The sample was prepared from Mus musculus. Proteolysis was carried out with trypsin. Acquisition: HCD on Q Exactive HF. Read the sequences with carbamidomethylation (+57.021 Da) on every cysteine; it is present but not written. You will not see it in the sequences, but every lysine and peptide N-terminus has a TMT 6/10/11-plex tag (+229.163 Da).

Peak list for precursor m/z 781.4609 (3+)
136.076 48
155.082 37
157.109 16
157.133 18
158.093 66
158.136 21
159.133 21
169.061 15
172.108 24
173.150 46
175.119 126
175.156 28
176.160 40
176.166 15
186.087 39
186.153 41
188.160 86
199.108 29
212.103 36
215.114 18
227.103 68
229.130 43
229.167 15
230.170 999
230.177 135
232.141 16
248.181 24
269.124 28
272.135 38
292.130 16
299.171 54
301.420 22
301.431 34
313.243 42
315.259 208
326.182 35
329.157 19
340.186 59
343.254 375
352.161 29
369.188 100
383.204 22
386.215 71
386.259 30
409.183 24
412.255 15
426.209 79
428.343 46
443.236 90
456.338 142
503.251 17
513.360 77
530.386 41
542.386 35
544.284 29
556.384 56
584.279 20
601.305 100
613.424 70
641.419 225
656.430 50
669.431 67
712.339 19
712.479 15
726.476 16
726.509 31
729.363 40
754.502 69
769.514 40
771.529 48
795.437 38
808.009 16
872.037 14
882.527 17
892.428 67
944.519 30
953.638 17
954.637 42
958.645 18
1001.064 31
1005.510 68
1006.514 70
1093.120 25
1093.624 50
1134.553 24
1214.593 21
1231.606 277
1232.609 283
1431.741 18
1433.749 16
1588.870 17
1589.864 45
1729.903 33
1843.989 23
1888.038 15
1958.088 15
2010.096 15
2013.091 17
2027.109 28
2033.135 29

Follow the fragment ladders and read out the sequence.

Precursor m/z 781.4609 at 3+ works out to 2341.361 Da neutral mass.

The y ions, taken from the C-terminus, build up from water plus a proton (19.018):
y1 175.119: +156.101 = R
y2 232.141: +57.022 = G
y4 386.215: +154.074 = tentatively G + P, order unknown
y5 443.236: +57.021 = G
y6 544.284: +101.048 = T
y7 601.305: +57.021 = G
y8 729.363: +128.058 = Q
y9 892.428: +163.065 = Y
y10 1005.510: +113.082 = L/I
y11 1134.553: +129.043 = E
y12 1231.606: +97.053 = P
y13 1588.870: +357.264 = K(+229.16)
Subtracting the last y ion from MH+: 753.50 = unidentified residues

For the b series, read from the N-terminus and start from a proton (1.007):
b1 343.254: +342.247 = L/I with the terminal +229.16
b2 456.338: +113.084 = L/I
b3 513.360: +57.022 = G
b4 641.419: +128.059 = Q
b5 754.502: +113.083 = L/I

Combined: LLGQLKPELYQGTG<gap 154.074>GR. These steps give only the mass of each gap. Read L as L or I.

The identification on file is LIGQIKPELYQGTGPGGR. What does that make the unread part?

Gap 154.074 -> PG (154.074)
The whole peptide comes to 2341.352 Da, against 2341.361 measured.

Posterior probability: 99%
Annotated peaks: 136.076 Imm-Y, 155.082 int GP, 157.109 y1-H2O, 158.093 y1-NH3, 175.119 y1, 186.087 int GQ, 199.108 int PE-CO, 212.103 int GPG, 215.114 y2-NH3, 227.103 int PE, 230.170 cleaved tag, 232.141 y2, 269.124 int GPGG, 272.135 y3-NH3, 292.130 int YQ, 299.171 int IGQ, 315.259 a1, 340.186 int PEL, 343.254 b1, 369.188 y4-NH3, 386.215 y4, 412.255 int IGQI, 426.209 y5-NH3, 428.343 a2, 443.236 y5, 456.338 b2, 503.251 int PELY, 513.360 b3, 544.284 y6, 556.384 b6 2+, 584.279 y7-NH3, 601.305 y7, 613.424 a4, 641.419 b4, 656.430 int GQIK, 669.431 b8 2+, 712.339 y8-NH3, 726.509 a5, 729.363 y8, 754.502 b5, 892.428 y9, 1005.510 y10, 1006.514 y10 iso1, 1134.553 y11, 1231.606 y12, 1232.609 y12 iso1, 1588.870 y13